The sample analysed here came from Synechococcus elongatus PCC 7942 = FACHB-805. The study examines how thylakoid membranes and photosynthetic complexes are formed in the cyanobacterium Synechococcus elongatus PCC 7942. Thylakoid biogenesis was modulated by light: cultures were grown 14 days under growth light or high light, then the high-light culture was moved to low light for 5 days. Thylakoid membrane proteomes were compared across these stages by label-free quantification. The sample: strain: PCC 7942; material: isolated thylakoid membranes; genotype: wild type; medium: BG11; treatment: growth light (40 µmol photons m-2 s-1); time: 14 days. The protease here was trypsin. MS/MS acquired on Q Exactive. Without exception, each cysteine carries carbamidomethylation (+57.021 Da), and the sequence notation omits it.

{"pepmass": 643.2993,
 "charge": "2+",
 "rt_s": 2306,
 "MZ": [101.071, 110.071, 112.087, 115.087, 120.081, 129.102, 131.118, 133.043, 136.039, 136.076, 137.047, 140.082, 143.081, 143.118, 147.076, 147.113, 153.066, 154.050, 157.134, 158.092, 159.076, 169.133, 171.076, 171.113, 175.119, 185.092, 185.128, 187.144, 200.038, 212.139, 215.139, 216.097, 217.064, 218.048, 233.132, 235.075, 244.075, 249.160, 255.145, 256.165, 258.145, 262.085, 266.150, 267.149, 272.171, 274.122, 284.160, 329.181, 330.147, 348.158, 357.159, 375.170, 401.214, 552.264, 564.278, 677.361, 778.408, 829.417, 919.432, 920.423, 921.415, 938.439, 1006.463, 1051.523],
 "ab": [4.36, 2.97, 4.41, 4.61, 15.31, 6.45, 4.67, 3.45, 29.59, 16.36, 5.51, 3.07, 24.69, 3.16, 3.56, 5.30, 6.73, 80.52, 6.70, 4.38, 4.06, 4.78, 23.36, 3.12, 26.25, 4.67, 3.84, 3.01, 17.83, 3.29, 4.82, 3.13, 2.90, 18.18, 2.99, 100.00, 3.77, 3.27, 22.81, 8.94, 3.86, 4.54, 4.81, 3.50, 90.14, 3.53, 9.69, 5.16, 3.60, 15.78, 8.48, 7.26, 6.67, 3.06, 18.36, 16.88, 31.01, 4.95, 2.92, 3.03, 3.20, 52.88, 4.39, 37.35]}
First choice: SM[Oxidation]ICTIYEPR (very high, 99%)
Mods: oxidation on M2 | Theoretical neutral mass: 1284.5842 Da | Precursor mass error: -0.2 ppm | Intensity explained: 62% | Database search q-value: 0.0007 | Precursor neutral mass: 1284.584 Da | Specificity: one end was not made by the enzyme | Residues whose order the peaks leave open: S1-M2
Matched peaks: 112.087 imm(R-NH3), 133.043 imm(C(cam)), 136.076 imm(Y), 158.092 y1-NH3, 171.076 b2-CH4SO, 175.119 y1, 187.144 internal TI-CO, 215.139 internal TI, 217.064 b2-H2O, 235.075 b2, 244.075 internal CT-H2O, 255.145 y2-NH3, 262.085 internal CT, 272.171 y2, 274.122 internal IC, 284.160 b3-CH4SO, 330.147 b3-H2O, 348.158 b3, 357.159 internal ICT-H2O, 375.170 internal ICT, 401.214 y3, 564.278 y4, 677.361 y5, 778.408 y6, 920.423 y7-H2O, 921.415 y7-NH3, 938.439 y7, 1051.523 y8